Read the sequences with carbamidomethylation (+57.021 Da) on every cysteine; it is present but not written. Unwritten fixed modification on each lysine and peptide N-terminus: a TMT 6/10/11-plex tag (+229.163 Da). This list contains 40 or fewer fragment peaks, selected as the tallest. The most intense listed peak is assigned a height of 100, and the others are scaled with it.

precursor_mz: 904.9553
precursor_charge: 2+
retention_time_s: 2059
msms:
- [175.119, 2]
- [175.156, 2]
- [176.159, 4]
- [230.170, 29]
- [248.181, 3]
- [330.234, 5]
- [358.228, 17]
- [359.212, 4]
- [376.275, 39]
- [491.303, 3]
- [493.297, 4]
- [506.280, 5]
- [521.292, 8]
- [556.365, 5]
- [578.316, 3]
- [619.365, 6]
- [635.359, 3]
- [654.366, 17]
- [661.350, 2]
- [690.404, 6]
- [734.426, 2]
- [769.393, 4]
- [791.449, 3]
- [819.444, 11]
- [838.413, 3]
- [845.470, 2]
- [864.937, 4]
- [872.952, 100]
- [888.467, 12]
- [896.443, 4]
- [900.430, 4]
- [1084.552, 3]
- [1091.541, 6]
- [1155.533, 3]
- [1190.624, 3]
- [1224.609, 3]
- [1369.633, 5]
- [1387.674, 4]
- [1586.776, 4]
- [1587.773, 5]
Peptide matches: {"QYGM[+15.9949]ALMDYDK": 0.99}
Formula: C74[13C]8H127N15[15N]2O24S2
Calculated mass: 1807.8890 Da
Organism: Oceanidesulfovibrio marinus
Order not shown by the fragments: A5-L6
Peak labels:
mz,ion
376.275,y1
491.303,y2
654.366,y3
769.393,y4
900.430,y5
1084.552,y7
358.228,b1
521.292,b2
578.316,b3
1155.533,b8
1224.609,y9-CH4SO
1387.674,y10-CH4SO
661.350,b4-CH4SO
845.470,b6-CH4SO
1091.541,b8-CH4SO
1369.633,b10-CH4SO
330.234,a1
493.297,a2
872.952,precursor-CH4SO(2+)
896.443,precursor-NH3(2+)
230.170,whole tag

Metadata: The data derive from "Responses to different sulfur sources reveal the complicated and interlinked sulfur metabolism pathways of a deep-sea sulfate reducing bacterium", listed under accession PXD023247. The sample material stems from Oceanidesulfovibrio marinus. Conditions of this sample: run type: fraction series; strain: CS1; material: cells. The proteins were cleaved with trypsin. How were the spectra acquired? On Q Exactive Plus, using HCD.